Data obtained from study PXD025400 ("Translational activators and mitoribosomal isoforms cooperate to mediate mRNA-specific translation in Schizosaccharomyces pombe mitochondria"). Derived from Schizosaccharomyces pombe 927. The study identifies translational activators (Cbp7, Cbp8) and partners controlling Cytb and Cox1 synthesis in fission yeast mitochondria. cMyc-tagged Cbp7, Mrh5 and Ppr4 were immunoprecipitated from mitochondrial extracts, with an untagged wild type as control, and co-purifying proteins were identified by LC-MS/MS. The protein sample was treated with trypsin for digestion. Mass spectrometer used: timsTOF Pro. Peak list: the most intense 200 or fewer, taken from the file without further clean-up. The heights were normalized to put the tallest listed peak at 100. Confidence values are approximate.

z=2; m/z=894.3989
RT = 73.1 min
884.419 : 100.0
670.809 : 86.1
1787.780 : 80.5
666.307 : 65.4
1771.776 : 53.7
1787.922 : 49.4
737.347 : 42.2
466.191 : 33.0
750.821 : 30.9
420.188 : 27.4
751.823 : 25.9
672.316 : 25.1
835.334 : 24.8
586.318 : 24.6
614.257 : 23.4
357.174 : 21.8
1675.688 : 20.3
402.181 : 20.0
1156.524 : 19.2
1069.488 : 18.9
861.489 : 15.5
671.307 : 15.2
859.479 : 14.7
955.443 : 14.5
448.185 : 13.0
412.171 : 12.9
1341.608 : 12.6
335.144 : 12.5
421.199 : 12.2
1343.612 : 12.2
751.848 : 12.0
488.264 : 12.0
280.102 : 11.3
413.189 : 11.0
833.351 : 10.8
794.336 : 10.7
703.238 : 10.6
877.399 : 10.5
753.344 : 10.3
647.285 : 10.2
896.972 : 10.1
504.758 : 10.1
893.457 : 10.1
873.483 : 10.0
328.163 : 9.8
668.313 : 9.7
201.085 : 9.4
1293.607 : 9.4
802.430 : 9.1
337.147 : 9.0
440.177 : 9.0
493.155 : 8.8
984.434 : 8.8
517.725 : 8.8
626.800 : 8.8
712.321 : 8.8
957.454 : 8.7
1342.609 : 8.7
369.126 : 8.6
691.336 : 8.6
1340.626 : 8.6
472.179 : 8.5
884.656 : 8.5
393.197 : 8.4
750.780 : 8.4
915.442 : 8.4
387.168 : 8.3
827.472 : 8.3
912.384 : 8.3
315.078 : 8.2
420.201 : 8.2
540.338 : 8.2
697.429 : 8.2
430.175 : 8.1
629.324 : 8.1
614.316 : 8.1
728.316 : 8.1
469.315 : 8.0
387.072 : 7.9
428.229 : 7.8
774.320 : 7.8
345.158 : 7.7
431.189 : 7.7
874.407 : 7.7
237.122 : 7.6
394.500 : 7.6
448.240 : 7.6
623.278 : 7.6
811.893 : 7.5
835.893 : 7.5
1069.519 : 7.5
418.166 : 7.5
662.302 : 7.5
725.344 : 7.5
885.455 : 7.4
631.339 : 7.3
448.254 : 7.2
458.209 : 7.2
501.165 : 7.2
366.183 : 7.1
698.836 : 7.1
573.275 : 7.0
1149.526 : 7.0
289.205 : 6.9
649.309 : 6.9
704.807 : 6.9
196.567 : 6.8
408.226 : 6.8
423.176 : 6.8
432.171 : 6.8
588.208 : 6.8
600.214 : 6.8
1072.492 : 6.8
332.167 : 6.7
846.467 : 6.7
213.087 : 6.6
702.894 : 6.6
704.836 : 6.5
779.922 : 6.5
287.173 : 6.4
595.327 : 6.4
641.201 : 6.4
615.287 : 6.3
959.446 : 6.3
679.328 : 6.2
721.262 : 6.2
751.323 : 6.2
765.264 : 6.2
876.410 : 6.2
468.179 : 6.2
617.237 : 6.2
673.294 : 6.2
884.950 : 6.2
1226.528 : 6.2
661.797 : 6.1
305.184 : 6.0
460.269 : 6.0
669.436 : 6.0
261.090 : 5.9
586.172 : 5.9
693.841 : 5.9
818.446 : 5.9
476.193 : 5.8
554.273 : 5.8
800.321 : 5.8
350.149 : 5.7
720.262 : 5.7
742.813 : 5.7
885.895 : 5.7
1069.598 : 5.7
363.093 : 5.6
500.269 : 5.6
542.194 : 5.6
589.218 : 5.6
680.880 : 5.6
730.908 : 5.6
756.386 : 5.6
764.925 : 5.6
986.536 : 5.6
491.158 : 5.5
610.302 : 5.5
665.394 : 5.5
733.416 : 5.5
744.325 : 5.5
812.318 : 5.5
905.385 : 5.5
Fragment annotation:
335.14 → y2 +C(cam)R
466.19 → y3 +M
666.31 → y5 +SL
737.35 → y6 +A
884.42 → y7 +F
955.44 → y8 +A
1069.49 → y9 +N
1156.52 → y10 +S
1340.63 → y12 +PS
670.81 → y12²⁺
750.82 → y13²⁺ +C(cam)
794.34 → y14²⁺ +S
448.19 → b4
833.35 → b8
1226.53 → y11-NH3
661.80 → y12-H2O²⁺
662.30 → y12-NH3²⁺
430.18 → b4-H2O
614.26 → b6-H2O
420.19 → a4
885.90 → precursor-NH3²⁺
1787.78 → precursor
671.31 → y12²⁺ isotope
751.32 → y13²⁺ isotope
Likeliest peptide: ISSC(cam)PSSNAFASLMC(cam)R (99%)
Share of listed intensity explained: 34%
Cleavages seen: 11 of 15
Protein's organism: Schizosaccharomyces pombe
Observed mass: 1786.783 Da
Residues whose order the peaks leave open: I1-S2, P5-S6, S12-L13, C15-R16